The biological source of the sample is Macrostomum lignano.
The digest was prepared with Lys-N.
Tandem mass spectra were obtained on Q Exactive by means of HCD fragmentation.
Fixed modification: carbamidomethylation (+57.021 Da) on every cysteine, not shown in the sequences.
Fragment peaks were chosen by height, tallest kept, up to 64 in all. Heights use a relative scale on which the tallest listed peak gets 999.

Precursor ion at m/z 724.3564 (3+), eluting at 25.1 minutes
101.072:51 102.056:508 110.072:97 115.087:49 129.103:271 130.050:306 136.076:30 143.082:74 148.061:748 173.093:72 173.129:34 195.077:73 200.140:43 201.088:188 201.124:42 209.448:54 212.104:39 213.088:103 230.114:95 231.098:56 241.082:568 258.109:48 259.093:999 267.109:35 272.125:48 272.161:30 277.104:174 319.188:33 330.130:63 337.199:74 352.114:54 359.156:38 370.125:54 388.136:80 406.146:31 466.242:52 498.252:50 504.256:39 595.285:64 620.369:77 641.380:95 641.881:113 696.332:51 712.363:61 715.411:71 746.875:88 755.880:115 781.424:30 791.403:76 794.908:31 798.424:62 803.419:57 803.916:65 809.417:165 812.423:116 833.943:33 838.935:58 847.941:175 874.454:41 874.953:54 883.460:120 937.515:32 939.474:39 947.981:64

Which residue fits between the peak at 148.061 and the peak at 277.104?
The gap comes to 129.043. The residue that fits is glutamate (E), residue mass 129.043.

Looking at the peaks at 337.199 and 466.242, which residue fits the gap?
The gap amounts to 129.043; the matching residue is glutamate (E) at residue mass 129.043.

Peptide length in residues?
The peptide has 19 residues.

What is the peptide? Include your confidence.
- KAHEETIKQTQESLAAEEE	0.99

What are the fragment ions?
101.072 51 imm. Q
102.056 508 imm. E
110.072 97 imm. H
115.087 49 int(AA-CO)
129.103 271 ?
130.050 306 y1-H2O
136.076 30 ?
143.082 74 int(AA)
148.061 748 y1
173.093 72 int(AE-CO)
173.129 34 int(SL-CO)
195.077 73 ?
200.140 43 b2
201.088 188 int(AE)
201.124 42 int(SL)
209.448 54 ?
212.104 39 int(QT-H2O)
213.088 103 int(ET-H2O)
230.114 95 int(QT)
231.098 56 int(ET)
241.082 568 ?
258.109 48 int(QE)
259.093 999 y2-H2O
267.109 35 int(HE)
272.125 48 int(AAE)
272.161 30 int(SLA)
277.104 174 y2
319.188 33 b3-H2O
330.130 63 int(AEE)
337.199 74 b3
352.114 54 ?
359.156 38 int(TQE)
370.125 54 ?
388.136 80 y3-H2O
406.146 31 y3
466.242 52 b4
498.252 50 ?
504.256 39 ?
595.285 64 b5
620.369 77 ?
641.380 95 ?
641.881 113 ?
696.332 51 b6
712.363 61 b12²⁺
715.411 71 ?
746.875 88 b13-H2O²⁺
755.880 115 b13²⁺
781.424 30 a7
791.403 76 b7-H2O
794.908 31 ?
798.424 62 ?
803.419 57 b14-H2O²⁺
803.916 65 b14-NH3²⁺
809.417 165 b7
812.423 116 b14²⁺
833.943 33 ?
838.935 58 b15-H2O²⁺
847.941 175 b15²⁺
874.454 41 b16-H2O²⁺
874.953 54 b16-NH3²⁺
883.460 120 b16²⁺
937.515 32 b8
939.474 39 b17-NH3²⁺
947.981 64 b17²⁺

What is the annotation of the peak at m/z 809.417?
Peak m/z 809.417 -> b7: the first 7 residues (KAHEETI), charge 1+.

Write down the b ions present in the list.
b2, b3, b4, b5, b6, b7, b8, b12, b13, b14, b15, b16 and b17.